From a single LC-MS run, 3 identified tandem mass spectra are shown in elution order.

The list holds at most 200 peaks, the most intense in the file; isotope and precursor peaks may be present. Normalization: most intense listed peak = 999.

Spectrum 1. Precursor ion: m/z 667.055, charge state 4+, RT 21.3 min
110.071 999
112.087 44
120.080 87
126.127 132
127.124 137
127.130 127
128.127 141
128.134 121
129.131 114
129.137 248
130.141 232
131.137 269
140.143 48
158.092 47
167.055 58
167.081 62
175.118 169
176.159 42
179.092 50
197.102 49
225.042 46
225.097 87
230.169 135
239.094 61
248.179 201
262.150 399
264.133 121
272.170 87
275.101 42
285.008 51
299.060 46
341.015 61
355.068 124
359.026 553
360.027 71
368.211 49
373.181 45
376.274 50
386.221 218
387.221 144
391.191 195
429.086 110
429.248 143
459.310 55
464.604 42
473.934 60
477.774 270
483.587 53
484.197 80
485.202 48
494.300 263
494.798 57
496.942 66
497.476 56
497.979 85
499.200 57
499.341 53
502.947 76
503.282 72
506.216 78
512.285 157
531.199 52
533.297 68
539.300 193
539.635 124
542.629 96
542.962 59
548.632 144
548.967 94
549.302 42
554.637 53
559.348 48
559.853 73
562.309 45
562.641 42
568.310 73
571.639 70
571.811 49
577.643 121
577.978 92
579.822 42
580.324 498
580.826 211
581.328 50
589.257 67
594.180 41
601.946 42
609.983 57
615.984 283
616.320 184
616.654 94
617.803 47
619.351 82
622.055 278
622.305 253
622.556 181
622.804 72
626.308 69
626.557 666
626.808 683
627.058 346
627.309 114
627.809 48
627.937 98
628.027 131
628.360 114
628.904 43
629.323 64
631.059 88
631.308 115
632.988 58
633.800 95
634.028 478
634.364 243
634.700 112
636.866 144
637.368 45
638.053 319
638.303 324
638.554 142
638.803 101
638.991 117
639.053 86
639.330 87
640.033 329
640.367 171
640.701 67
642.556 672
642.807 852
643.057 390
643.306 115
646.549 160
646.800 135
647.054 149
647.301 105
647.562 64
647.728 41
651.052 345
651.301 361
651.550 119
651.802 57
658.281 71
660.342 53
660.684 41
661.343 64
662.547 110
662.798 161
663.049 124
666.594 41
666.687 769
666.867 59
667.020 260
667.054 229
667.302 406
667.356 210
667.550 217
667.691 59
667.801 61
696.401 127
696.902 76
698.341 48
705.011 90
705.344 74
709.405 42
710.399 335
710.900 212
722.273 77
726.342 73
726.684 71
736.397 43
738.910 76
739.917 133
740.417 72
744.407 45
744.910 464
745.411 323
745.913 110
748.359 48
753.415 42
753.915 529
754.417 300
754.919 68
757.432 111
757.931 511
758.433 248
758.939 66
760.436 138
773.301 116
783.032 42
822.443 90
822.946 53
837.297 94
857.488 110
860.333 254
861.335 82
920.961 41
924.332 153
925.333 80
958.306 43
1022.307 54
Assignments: y1 = 175.118, y2 = 262.150, y3 = 391.191, y4 = 506.216, y8 = 1022.307, b4²⁺ = 494.300, b6²⁺ = 580.324, b7²⁺ = 636.866, b8²⁺ = 710.399, b8³⁺ = 473.934, b9²⁺ = 753.915, b9³⁺ = 502.947, b10²⁺ = 822.443, b10³⁺ = 548.632, b11³⁺ = 577.643, b12³⁺ = 615.984, y1-NH3 = 158.092, y3-H2O = 373.181, y5-CH4SO = 589.257, y6-H3PO4 = 722.273, y7-H3PO4 = 837.297, y8-H3PO4 = 924.332, y8-CH4SO = 958.306, y9-H3PO4²⁺ = 531.199, b6-NH3²⁺ = 571.811, b9-H2O²⁺ = 744.910, precursor-H3PO4⁴⁺ = 642.556, precursor-CH4SO⁴⁺ = 651.052, precursor-H2O⁴⁺ = 662.547, precursor-NH3⁴⁺ = 662.798, precursor⁴⁺ = 667.054, imm(H) = 110.071, imm(R-NH3) = 112.087, imm(F) = 120.080, tag ion = 230.169, tag reporter = 126.127, tag reporter = 127.124, tag reporter = 127.130, tag reporter = 128.127, tag reporter = 128.134, tag reporter = 129.131, tag reporter = 129.137, tag reporter = 130.141, tag reporter = 131.137, b4²⁺ 13C = 494.798, b9³⁺ 13C = 503.282, b10³⁺ 13C = 548.967, b10³⁺ 13C2 = 549.302, b11³⁺ 13C = 577.978, b6²⁺ 13C = 580.826, b6²⁺ 13C2 = 581.328, b12³⁺ 13C = 616.320, b12³⁺ 13C2 = 616.654, b7²⁺ 13C = 637.368, precursor-H3PO4⁴⁺ 13C = 642.807, precursor-H3PO4⁴⁺ 13C2 = 643.057, precursor-H3PO4⁴⁺ 13C3 = 643.306, precursor-CH4SO⁴⁺ 13C = 651.301, precursor-CH4SO⁴⁺ 13C2 = 651.550, precursor-CH4SO⁴⁺ 13C3 = 651.802, precursor-NH3⁴⁺ 13C = 663.049, precursor⁴⁺ 13C = 667.302, precursor⁴⁺ 13C2 = 667.550, precursor⁴⁺ 13C3 = 667.801, b8²⁺ 13C = 710.900, b9-H2O²⁺ 13C = 745.411, b9-H2O²⁺ 13C2 = 745.913, b9²⁺ 13C = 754.417, b9²⁺ 13C2 = 754.919, b10²⁺ 13C = 822.946, y8-H3PO4 13C = 925.333
Assignment: (+229.16)-K(+229.16)REDGDLFSHSDS(+79.97)M(+15.99)DESR - 0.95
Mods: a TMT 6/10/11-plex tag on the N-terminus, a TMT 6/10/11-plex tag on K1, phosphorylation on S13 and oxidation on M14
Calculated monoisotopic mass: 2664.1893 Da
Bond coverage: 12 of 17
Measured neutral mass: 2664.191 Da

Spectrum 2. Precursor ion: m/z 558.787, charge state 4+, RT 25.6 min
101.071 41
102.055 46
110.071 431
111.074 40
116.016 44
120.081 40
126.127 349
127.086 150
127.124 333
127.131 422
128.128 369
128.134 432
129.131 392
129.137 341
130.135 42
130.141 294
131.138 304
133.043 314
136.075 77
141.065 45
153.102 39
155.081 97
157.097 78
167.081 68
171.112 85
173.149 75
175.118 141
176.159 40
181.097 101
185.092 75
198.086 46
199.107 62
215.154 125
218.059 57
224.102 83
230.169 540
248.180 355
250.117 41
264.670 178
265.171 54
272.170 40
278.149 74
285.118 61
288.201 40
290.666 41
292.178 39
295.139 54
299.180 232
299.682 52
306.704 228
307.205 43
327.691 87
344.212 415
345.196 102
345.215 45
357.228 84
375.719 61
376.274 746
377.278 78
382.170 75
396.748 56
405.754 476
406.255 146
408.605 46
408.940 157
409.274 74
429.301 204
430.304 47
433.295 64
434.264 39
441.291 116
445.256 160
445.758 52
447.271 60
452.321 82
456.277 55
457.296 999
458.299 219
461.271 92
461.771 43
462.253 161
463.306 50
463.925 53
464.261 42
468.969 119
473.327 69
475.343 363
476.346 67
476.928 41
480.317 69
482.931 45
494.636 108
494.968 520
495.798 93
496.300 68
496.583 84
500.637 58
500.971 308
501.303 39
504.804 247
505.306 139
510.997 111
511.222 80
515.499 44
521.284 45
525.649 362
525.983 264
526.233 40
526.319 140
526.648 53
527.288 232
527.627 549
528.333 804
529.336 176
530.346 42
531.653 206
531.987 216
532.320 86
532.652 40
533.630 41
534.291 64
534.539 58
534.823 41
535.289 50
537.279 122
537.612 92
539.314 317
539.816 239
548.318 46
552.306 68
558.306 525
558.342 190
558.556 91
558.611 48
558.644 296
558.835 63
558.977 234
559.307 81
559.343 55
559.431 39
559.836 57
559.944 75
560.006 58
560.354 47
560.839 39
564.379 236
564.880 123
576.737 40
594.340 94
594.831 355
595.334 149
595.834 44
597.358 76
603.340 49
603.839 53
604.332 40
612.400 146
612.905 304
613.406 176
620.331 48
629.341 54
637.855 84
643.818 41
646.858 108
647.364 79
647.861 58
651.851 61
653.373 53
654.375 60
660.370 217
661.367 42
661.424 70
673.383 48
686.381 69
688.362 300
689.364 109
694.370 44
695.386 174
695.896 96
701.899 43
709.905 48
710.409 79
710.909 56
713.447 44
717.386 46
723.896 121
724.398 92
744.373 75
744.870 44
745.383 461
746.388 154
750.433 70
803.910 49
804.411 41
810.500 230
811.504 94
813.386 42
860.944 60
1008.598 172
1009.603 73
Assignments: y1 = 376.274, y2 = 475.343, y3 = 612.400, y3²⁺ = 306.704, y4 = 713.447, y4²⁺ = 357.228, y5 = 810.500, y5²⁺ = 405.754, y6²⁺ = 456.277, y7 = 1008.598, y7²⁺ = 504.804, y11²⁺ = 744.373, y11³⁺ = 496.583, b1 = 344.212, b2 = 457.296, b3 = 528.333, b4 = 688.362, b5 = 745.383, y5-H2O²⁺ = 396.748, y6-H2O²⁺ = 447.271, y7-H2O²⁺ = 495.798, y8-H3PO4²⁺ = 539.314, y9-H3PO4²⁺ = 603.340, y9-NH3²⁺ = 643.818, y10-H3PO4²⁺ = 646.858, y11-H3PO4²⁺ = 695.386, y12-H3PO4²⁺ = 723.896, y13-H3PO4²⁺ = 803.910, a2 = 429.301, a4 = 660.370, a5 = 717.386, precursor-H3PO4⁴⁺ = 534.291, GP-CO internal = 127.086, GP internal = 155.081, PS-CO internal = 157.097, PS-H2O internal = 167.081, PT-CO internal = 171.112, PT-H2O internal = 181.097, PS internal = 185.092, PT internal = 199.107, C(+57.02)G internal = 218.059, imm(Q) = 101.071, imm(H) = 110.071, imm(C(cam)) = 133.043, tag ion = 230.169, tag reporter = 126.127, tag reporter = 127.124, tag reporter = 127.131, tag reporter = 128.128, tag reporter = 128.134, tag reporter = 129.131, tag reporter = 129.137, tag reporter = 130.135, tag reporter = 130.141, tag reporter = 131.138, imm(H) 13C = 111.074, y3²⁺ 13C = 307.205, b1 13C = 345.215, y1 13C = 377.278, y5²⁺ 13C = 406.255, a2 13C = 430.304, b2 13C = 458.299, y2 13C = 476.346, y7-H2O²⁺ 13C = 496.300, y7²⁺ 13C = 505.306, b3 13C = 529.336, precursor-H3PO4⁴⁺ 13C = 534.539, y8-H3PO4²⁺ 13C = 539.816, y9-H3PO4²⁺ 13C = 603.839, y10-H3PO4²⁺ 13C = 647.364, y10-H3PO4²⁺ 13C2 = 647.861, a4 13C = 661.367, b4 13C = 689.364, y12-H3PO4²⁺ 13C = 724.398, y11²⁺ 13C = 744.870, b5 13C = 746.388, y13-H3PO4²⁺ 13C = 804.411, y5 13C = 811.504, y7 13C = 1009.603
Assignment: (+229.16)-NIAC(+57.02)GPSQS(+79.97)PTPTHVK(+229.16) - 0.98
Mods: a TMT 6/10/11-plex tag on the N-terminus, carbamidomethylation on C4, phosphorylation on S9 and a TMT 6/10/11-plex tag on K16
Calculated monoisotopic mass: 2231.1175 Da
Bond coverage: 12 of 15
Measured neutral mass: 2231.119 Da

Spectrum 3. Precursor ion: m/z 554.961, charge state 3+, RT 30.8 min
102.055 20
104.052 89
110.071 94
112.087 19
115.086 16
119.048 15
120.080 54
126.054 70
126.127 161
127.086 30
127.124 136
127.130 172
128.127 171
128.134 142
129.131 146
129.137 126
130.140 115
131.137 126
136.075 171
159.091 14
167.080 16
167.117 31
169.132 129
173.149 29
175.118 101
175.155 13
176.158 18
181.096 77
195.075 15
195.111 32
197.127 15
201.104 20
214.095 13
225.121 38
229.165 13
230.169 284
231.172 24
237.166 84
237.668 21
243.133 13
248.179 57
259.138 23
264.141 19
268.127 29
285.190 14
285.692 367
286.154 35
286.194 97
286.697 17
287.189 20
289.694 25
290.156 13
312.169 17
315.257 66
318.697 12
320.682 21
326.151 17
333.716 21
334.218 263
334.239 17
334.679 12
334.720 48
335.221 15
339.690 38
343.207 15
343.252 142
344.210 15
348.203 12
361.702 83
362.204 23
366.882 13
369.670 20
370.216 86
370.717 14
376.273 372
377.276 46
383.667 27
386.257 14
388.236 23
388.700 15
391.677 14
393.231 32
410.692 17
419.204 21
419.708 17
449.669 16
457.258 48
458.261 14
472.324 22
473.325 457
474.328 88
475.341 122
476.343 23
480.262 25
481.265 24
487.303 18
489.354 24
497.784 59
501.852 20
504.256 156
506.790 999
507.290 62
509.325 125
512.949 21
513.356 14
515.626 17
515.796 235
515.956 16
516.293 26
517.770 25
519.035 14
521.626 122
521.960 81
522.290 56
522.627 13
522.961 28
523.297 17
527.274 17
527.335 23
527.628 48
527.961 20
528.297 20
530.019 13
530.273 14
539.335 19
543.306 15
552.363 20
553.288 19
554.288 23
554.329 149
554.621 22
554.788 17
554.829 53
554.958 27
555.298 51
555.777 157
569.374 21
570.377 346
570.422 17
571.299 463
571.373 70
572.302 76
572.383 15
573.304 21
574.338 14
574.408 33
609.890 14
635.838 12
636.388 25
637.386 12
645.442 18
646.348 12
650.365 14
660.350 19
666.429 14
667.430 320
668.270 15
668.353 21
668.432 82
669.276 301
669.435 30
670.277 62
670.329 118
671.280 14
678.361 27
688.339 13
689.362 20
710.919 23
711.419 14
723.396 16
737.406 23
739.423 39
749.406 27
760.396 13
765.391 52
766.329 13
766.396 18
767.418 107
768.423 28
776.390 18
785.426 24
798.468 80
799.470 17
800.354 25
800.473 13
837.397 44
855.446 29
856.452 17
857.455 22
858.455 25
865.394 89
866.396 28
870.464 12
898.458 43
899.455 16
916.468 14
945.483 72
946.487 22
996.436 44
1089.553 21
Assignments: y1 = 376.273, y2 = 473.325, y2²⁺ = 237.166, y3 = 570.377, y3²⁺ = 285.692, y4 = 667.430, y4²⁺ = 334.218, y5 = 798.468, y8³⁺ = 370.216, b1 = 287.189, b2 = 388.236, b4 = 669.276, b5 = 766.329, b6 = 865.394, b7 = 996.436, y3-H2O = 552.363, b3-H3PO4 = 457.258, b4-H3PO4 = 571.299, b5-H3PO4 = 668.353, b6-H3PO4 = 767.418, b7-H3PO4 = 898.458, a6 = 837.397, precursor³⁺ = 554.958, PP-CO internal = 167.117, PV-CO internal = 169.132, PP internal = 195.111, PV internal = 197.127, MPP internal = 326.151, imm(M) = 104.052, tag ion = 230.169, tag reporter = 126.127, tag reporter = 127.124, tag reporter = 127.130, tag reporter = 128.127, tag reporter = 128.134, tag reporter = 129.131, tag reporter = 129.137, tag reporter = 130.140, tag reporter = 131.137, tag ion 13C = 231.172, y2²⁺ 13C = 237.668, y3²⁺ 13C = 286.194, y3²⁺ 13C2 = 286.697, y4²⁺ 13C = 334.720, y4²⁺ 13C2 = 335.221, y1 13C = 377.276, b3-H3PO4 13C = 458.261, y2 13C = 474.328, b4-H3PO4 13C = 572.302, b4-H3PO4 13C2 = 573.304, y4 13C = 668.432, y4 13C2 = 669.435, b4 13C = 670.277, b4 13C2 = 671.280, b6-H3PO4 13C = 768.423, y5 13C = 799.470, y5 13C2 = 800.473, b6 13C = 866.396, b7-H3PO4 13C = 899.455
Assignment: (+229.16)-GTS(+79.97)NPVMPPPK(+229.16) - 0.98
Mods: a TMT 6/10/11-plex tag on the N-terminus, phosphorylation on S3 and a TMT 6/10/11-plex tag on K11
Calculated monoisotopic mass: 1661.8618 Da
Bond coverage: 10 of 10
Measured neutral mass: 1661.861 Da

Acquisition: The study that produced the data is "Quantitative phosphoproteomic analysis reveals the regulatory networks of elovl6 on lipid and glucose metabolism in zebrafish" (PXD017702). Organism of origin: Danio rerio. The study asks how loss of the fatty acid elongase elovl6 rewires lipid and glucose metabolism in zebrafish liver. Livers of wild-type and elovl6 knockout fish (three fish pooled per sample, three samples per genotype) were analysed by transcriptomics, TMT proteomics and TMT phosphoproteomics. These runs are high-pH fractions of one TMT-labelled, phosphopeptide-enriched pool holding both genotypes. Sample conditions: material: liver; extract: IMAC phosphopeptide enrichment; tmt mix: wild type and elovl6 knockout livers. The proteins were cleaved with trypsin. Instrument used: Q Exactive Plus. Fragmentation used: HCD.